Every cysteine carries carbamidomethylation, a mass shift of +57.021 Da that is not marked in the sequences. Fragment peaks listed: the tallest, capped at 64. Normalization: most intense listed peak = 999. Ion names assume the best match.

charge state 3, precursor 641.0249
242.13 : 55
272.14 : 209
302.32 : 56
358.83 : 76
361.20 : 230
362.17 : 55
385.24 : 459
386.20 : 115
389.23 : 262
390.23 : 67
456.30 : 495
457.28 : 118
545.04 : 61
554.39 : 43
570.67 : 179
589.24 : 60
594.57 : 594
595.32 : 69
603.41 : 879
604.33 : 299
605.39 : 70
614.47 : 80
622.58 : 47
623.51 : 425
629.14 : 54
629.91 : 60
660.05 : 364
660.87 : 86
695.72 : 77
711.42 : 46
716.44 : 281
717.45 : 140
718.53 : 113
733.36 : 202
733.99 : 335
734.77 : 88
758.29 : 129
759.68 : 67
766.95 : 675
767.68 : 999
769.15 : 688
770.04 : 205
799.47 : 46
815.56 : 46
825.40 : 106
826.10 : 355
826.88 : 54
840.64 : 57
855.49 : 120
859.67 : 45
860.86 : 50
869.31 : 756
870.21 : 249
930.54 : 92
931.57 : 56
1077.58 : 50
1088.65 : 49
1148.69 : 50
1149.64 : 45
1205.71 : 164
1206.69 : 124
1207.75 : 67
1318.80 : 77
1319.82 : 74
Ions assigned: b3 at 242.13, y2 at 272.14, y5++ at 302.32, y6++ at 358.83, a4 at 361.20, y3 at 385.24, y3 iso1 at 386.20, b4 at 389.23, b4 iso1 at 390.23, y4 at 456.30, y4 iso1 at 457.28, b11-H2O++ at 594.57, y5 at 603.41, y5 iso1 at 604.33, b12++ at 660.05, b7 at 711.42, y6 at 716.44, y6 iso1 at 717.45, b13++ at 733.36, y13++ at 766.95, b14++ at 769.15, y7 at 815.56, b15++ at 825.40, y14++ at 840.64, y15++ at 869.31, b10-H2O at 1088.65, b11 at 1205.71, b11 iso1 at 1206.69, b12 at 1318.80, b12 iso1 at 1319.82
Shortlist:
* ALGFPPQFFTVLFAIPR (0.99)
Modifications: none | Molecular formula: C97H141N21O20 | Calculated mass: 1920.0662 Da | Error: -6.9 ppm | Bonds covered: 10 of 16 | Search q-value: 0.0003 | Protein: Citrate synthase (CHLRE_03g149100v5, A0A2K3DVJ7)

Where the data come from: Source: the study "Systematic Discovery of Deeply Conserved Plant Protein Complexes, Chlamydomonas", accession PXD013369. Species sampled: Chlamydomonas reinhardtii. Conditions of this sample: run type: fraction series; strain: UTEX 2337 (cell wall-less); material: whole cells; extract: nuclear extract (CelLytic PN kit); method: size exclusion fractionation (BioSep-SEC-s4000), Orbitrap Fusion; fraction: 34. The digest was prepared with trypsin. Low-resolution MS/MS; allow 0.5 m/z on fragment masses.